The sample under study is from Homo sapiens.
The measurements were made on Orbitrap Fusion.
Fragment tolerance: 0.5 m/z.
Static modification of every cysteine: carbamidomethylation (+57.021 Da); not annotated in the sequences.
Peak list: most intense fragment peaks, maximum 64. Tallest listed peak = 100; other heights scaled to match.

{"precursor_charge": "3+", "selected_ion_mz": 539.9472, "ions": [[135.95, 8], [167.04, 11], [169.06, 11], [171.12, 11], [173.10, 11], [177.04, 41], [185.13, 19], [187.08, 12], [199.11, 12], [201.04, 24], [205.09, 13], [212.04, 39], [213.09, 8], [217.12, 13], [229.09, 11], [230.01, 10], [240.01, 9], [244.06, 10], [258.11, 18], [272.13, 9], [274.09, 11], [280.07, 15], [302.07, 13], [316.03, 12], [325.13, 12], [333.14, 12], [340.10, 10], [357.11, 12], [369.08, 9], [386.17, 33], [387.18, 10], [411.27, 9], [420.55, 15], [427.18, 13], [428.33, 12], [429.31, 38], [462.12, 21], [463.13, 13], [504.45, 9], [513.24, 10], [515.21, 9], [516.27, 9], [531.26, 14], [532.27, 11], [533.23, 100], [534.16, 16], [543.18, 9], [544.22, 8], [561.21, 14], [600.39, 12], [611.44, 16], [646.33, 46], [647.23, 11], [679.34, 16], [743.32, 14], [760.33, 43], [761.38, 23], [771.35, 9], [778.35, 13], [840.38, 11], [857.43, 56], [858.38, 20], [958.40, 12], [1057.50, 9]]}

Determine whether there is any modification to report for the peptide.
Yes; a heavy SILAC label on R14.

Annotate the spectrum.
185.13 -> y1+; 272.13 -> y2+; 386.17 -> y3+; 533.23 -> y4+; 646.33 -> y5+; 760.33 -> y6+; 857.43 -> y7+; 429.31 -> y7++; 958.40 -> y8+; 1057.50 -> y9+; 205.09 -> b2+; 333.14 -> b3+; 462.12 -> b4+; 561.21 -> b5+; 515.21 -> y4-H2O+; 187.08 -> b2-H2O+; 177.04 -> a2+; 167.04 -> y1-H2O+ or b3++; 543.18 -> b5-H2O+ or b10++; 743.32 -> y6-NH3+ or b7-H2O+; 840.38 -> b8-H2O+ or y7-NH3+; 387.18 -> y3+ isotope; 534.16 -> y4+ isotope; 647.23 -> y5+ isotope

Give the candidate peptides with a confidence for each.
1. GFQEVVTPNIFNSR[Label:13C(6)15N(4)] [99%]

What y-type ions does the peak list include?
y1, y2, y3, y4, y5, y6, y7, y8 and y9.